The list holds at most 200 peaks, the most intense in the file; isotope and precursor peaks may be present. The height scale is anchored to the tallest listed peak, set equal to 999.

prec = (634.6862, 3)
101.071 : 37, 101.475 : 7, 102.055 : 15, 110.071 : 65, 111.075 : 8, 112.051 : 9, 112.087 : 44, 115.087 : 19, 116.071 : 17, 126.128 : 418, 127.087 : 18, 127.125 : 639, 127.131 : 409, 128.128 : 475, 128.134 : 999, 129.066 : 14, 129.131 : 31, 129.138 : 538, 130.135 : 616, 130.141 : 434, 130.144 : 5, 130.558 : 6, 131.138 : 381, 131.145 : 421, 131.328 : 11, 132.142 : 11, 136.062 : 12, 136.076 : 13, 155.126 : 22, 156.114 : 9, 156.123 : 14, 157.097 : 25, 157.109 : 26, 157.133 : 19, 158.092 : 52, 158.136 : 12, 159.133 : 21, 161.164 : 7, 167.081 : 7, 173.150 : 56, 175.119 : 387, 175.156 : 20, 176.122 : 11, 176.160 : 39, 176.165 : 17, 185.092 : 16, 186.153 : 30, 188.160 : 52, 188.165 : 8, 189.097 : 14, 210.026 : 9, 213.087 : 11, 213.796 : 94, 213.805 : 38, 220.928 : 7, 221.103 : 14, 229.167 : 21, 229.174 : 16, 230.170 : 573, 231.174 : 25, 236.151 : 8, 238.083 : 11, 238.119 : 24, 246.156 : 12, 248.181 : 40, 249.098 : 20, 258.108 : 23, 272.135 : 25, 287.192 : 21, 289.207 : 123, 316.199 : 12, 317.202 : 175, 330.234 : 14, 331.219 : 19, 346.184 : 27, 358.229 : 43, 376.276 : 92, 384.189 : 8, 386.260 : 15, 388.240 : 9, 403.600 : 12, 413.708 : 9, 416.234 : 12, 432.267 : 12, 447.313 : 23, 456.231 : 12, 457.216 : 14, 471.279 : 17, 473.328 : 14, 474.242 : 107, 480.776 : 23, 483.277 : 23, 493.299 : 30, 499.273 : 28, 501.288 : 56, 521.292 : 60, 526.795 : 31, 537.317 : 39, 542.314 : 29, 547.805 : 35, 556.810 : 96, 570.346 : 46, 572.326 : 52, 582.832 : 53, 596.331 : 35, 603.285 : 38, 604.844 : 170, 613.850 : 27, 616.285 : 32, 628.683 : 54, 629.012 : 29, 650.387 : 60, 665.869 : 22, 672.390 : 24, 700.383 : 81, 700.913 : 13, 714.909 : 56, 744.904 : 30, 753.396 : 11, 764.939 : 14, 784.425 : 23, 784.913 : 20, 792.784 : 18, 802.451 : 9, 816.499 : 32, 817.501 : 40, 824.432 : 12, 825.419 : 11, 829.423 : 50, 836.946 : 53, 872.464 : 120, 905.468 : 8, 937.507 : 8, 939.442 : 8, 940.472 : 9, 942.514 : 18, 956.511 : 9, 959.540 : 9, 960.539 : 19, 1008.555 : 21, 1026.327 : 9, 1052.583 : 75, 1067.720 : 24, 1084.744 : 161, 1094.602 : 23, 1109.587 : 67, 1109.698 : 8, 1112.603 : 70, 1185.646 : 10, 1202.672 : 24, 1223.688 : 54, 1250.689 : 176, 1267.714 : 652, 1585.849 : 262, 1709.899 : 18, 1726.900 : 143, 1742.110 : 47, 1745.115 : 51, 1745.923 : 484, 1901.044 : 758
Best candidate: [TMT6plex]-SPSAQELK[TMT6plex]EQGNR
Probability correct: 0.99
Molecular formula: C74[13C]8H138N22[15N]2O27 | Matched intensity: 61% | Bonds covered: 11 of 12 | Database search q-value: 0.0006 | Protein: E3 ubiquitin-protein ligase CHIP (STUB1, Q9UNE7) | Protein positions: 23-35 | Observed mass: 1901.037 Da | Order not shown by the fragments: G11-N12
Fragment annotation: imm(Q) (101.071); imm(E) (102.055); imm(R-NH3) (112.087); reporter (126.128); reporter (127.125); reporter (127.131); reporter (128.128); reporter (128.134); reporter (129.131); reporter (129.138); reporter (130.135); reporter (130.141); reporter (130.144); reporter (131.138); reporter (131.145); reporter M+1 (132.142); y1-H2O+ (157.109); y1-NH3+ (158.092); y1+ (175.119); y1+ M+1 (176.122); intact tag (230.170); intact tag M+1 (231.174); y2-NH3+ (272.135); a1+ (289.207); b1+ (317.202); y3+ (346.184); int(PSAQ) (384.189); a2+ (386.260); y4-H2O+ (456.231); y4-NH3+ (457.216); y4+ (474.242); y6++ (480.776); b3-H2O+ (483.277); b3+ (501.288); y7++ (537.317); b4+ (572.326); y5+ (603.285); prec-H2O+++ (628.683); prec-H2O+++ M+1 (629.012); b8++ (650.387); y9++ (665.869); a5+ (672.390); b5+ (700.383); b9++ (714.909); y11++ (744.904); y12-H2O++ (784.425); y12-NH3++ (784.913); b6+ (829.423); b7+ (942.514); y6+ (960.539); y8-NH3+ (1185.646); y8+ (1202.672); y12+ (1585.849)

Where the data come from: Species sampled: Homo sapiens. Conditions of this sample: material: esophageal biopsy; multiplexed: Barrett's esophagus, paired adjacent normal and non-Barrett's control biopsies. The proteins had been digested by trypsin. Measured on Q Exactive HF-X. The peak lists were processed by MaxQuant, which moves fragments of known charge to their 1+ m/z.